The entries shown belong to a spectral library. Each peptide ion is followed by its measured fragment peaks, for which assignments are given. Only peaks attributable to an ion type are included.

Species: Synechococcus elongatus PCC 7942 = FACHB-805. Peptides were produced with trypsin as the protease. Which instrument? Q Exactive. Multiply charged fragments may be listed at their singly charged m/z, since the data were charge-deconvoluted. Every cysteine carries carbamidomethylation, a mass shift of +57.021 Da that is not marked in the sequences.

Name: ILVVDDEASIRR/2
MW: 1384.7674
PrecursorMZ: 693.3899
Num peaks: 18
112.087 12 immonium R-NH3
158.092 8 y_1-NH3
175.119 67 y_1
185.165 17 internal-LV-CO
199.181 60 a_2
213.160 10 internal-LV
227.176 100 b_2
326.244 26 b_3
602.374 8 y_5
731.415 17 y_6
846.440 10 y_7
944.445 19 y_8-NH3
961.474 9 y_8
1043.512 18 y_9-NH3
1060.539 10 y_9
1142.580 13 y_10-NH3
1211.661 8 b_11
1385.783 45 parent
Reliability: 99%